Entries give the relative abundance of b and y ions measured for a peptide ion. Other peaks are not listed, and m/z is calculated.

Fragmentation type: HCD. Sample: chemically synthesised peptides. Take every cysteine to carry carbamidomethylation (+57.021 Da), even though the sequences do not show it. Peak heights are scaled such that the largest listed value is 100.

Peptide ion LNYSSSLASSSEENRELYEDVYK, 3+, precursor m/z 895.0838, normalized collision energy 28
147.113: 12% (y1)
228.134: 100% (b2)
310.176: 30% (y2)
391.198: 20% (b3)
409.245: 17% (y3)
478.230: 5% (b4)
524.271: 13% (y4)
652.294: 1% (b6)
653.314: 6% (y5)
664.828: 2% (y10++)
729.349: 4% (y11++)
765.378: 2% (b7)
793.870: 1% (y12++)
816.377: 6% (y6)
836.415: 2% (b8)
837.386: 7% (y13++)
880.902: 13% (y14++)
924.418: 46% (y15++)
929.461: 1% (y7)
959.937: 82% (y16++)
1016.479: 30% (y17++)
1058.504: 1% (y8)
1059.995: 45% (y18++)
1080.490: 1% (b19++)
1103.511: 82% (y19++)
1138.004: 7% (b20++)
1147.027: 83% (y20++)
1228.559: 81% (y21++)
1285.580: 13% (y22++)
1328.648: 2% (y10)
1760.797: 2% (y14)
1847.829: 2% (y15)
1918.866: 1% (y16)

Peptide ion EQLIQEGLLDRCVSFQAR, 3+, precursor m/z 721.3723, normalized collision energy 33
175.119: 10% (y1)
246.156: 1% (y2)
258.108: 35% (b2)
371.193: 15% (b3)
512.261: 27% (y8++)
521.283: 1% (y4)
569.775: 6% (y9++)
608.315: 8% (y5)
626.317: 8% (y10++)
682.859: 4% (y11++)
707.383: 2% (y6)
711.370: 53% (y12++)
775.891: 43% (y13++)
839.920: 100% (y14++)
867.414: 4% (y7)
896.462: 72% (y15++)
953.004: 54% (y16++)
1023.515: 2% (y8)

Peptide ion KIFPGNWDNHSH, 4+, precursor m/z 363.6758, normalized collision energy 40
156.077: 100% (y1)
190.587: 2% (y3++)
242.186: 5% (b2)
243.109: 19% (y2)
247.609: 2% (y4++)
305.122: 2% (y5++)
380.168: 6% (y3)
389.255: 26% (b3)
494.211: 4% (y4)
609.238: 5% (y5)

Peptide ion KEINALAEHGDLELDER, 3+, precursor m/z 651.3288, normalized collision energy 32
175.119: 18% (y1)
258.145: 8% (b2)
304.162: 100% (y2)
371.229: 10% (b3)
419.188: 5% (y3)
503.769: 11% (b9++)
532.273: 18% (y4)
542.257: 35% (y9++)
556.309: 6% (b5)
589.794: 17% (b11++)
606.778: 8% (y10++)
642.297: 13% (y11++)
661.315: 14% (y5)
669.393: 6% (b6)
698.839: 17% (y12++)
710.857: 8% (b13++)
734.357: 27% (y13++)
740.430: 8% (b7)
774.399: 27% (y6)
791.379: 24% (y14++)
824.912: 19% (b15++)
847.921: 41% (y15++)
869.473: 18% (b8)
889.426: 17% (y7)
912.442: 31% (y16++)
946.448: 67% (y8)
1083.506: 22% (y9)
1212.549: 8% (y10)
1283.586: 14% (y11)
1396.670: 2% (y12)

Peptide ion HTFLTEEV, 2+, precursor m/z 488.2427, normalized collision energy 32
118.086: 100% (y1)
239.114: 61% (b2)
247.129: 21% (y2)
386.182: 40% (b3)
499.266: 43% (b4)
600.314: 19% (b5)
729.357: 51% (b6)
858.399: 23% (b7)

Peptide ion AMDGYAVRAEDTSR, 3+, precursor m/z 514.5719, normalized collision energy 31
175.119: 5% (y1)
203.085: 7% (b2)
318.112: 2% (b3)
363.199: 10% (y3)
417.707: 2% (y7++)
467.241: 3% (y8++)
478.226: 1% (y4)
502.760: 9% (y9++)
584.291: 5% (y10++)
612.802: 36% (y11++)
670.315: 100% (y12++)
678.305: 1% (y6)
735.836: 9% (y13++)

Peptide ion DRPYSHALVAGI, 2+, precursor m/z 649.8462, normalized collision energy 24
132.102: 2% (y1)
189.123: 4% (y2)
260.160: 6% (y3)
272.135: 3% (b2)
359.229: 6% (y4)
378.675: 3% (b6++)
414.193: 28% (b7++)
470.735: 66% (b8++)
472.313: 2% (y5)
520.270: 100% (b9++)
543.350: 1% (y6)
555.788: 75% (b10++)
584.299: 41% (b11++)
592.333: 12% (y11++)
619.283: 1% (b5)
756.342: 4% (b6)
827.379: 7% (b7)
940.464: 11% (b8)
1027.557: 2% (y10)
1039.532: 6% (b9)
1110.569: 1% (b10)

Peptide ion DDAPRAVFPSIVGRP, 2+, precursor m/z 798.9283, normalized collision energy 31
116.071: 2% (y1)
231.061: 2% (b2)
329.193: 1% (y3)
428.262: 1% (y4)
541.346: 1% (y5)
555.252: 2% (b5)
648.383: 7% (y12++)
683.901: 100% (y13++)
725.430: 7% (y7)
741.397: 59% (b14++)
872.499: 5% (y8)
971.567: 3% (y9)
1042.604: 5% (y10)
1056.511: 2% (b10)
1169.595: 4% (b11)
1268.663: 1% (b12)
1325.685: 2% (b13)

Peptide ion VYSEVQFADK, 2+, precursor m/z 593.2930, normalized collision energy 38
147.113: 41% (y1)
262.140: 58% (y2)
263.139: 41% (b2)
333.177: 76% (y3)
350.171: 8% (b3)
479.214: 7% (b4)
480.245: 100% (y4)
608.304: 32% (y5)
707.372: 36% (y6)
836.415: 13% (y7)
923.447: 57% (y8)
924.446: 32% (b8)
1086.510: 10% (y9)

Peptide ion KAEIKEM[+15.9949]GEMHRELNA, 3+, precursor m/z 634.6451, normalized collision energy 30
200.139: 10% (b2)
204.098: 15% (y2)
329.182: 13% (b3)
370.196: 8% (y6++)
435.716: 15% (y7++)
442.266: 8% (b4)
516.755: 7% (b9++)
528.748: 3% (y9++)
582.275: 3% (b10++)
602.326: 21% (y5)
650.805: 8% (b11++)
666.787: 8% (y11++)
728.855: 3% (b12++)
730.835: 26% (y12++)
739.385: 31% (y6)
787.377: 28% (y13++)
793.377: 7% (b13++)
849.919: 15% (b14++)
851.898: 56% (y14++)
870.425: 18% (y7)
887.417: 100% (y15++)
906.940: 5% (b15++)
1056.489: 8% (y9)
1332.567: 3% (y11)

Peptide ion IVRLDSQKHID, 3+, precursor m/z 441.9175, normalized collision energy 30
134.045: 12% (y1)
213.160: 4% (b2)
247.129: 19% (y2)
299.190: 3% (b5++)
364.190: 29% (y6++)
369.261: 6% (b3)
384.188: 25% (y3)
512.283: 18% (y4)
539.312: 65% (b9++)
556.296: 28% (y9++)
595.854: 12% (b10++)
605.831: 100% (y10++)
684.404: 7% (b6)
727.373: 4% (y6)
940.557: 18% (b8)

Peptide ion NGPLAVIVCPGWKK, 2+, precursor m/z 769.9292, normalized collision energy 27
147.113: 13% (y1)
269.124: 18% (b3)
275.208: 8% (y2)
382.208: 8% (b4)
453.246: 27% (b5)
552.314: 23% (b6)
579.329: 4% (y10++)
615.361: 32% (y5)
665.398: 9% (b7)
684.397: 51% (y12++)
712.908: 20% (y13++)
764.466: 4% (b8)
775.392: 32% (y6)
874.460: 56% (y7)
987.544: 100% (y8)
1086.613: 86% (y9)
1157.650: 41% (y10)
1270.734: 9% (y11)

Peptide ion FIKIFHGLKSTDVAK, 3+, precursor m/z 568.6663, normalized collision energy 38
147.113: 100% (y1)
218.150: 49% (y2)
261.160: 15% (b2)
317.218: 30% (y3)
389.255: 9% (b3)
502.339: 7% (b4)
528.296: 33% (y10++)
533.293: 9% (y5)
601.830: 28% (y11++)
620.325: 29% (y6)
658.372: 17% (y12++)
694.390: 6% (b12++)
722.420: 21% (y13++)
748.420: 19% (y7)
861.504: 10% (y8)
918.525: 29% (y9)
1055.584: 9% (y10)
1202.653: 5% (y11)

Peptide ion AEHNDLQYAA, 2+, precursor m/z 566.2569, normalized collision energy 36
161.092: 40% (y2)
201.087: 3% (b2)
284.112: 7% (b5++)
324.155: 3% (y3)
338.146: 24% (b3)
340.654: 9% (b6++)
404.683: 5% (b7++)
452.189: 12% (b4)
486.215: 2% (b8++)
567.216: 78% (b5)
680.300: 82% (b6)
808.358: 100% (b7)
971.422: 10% (b8)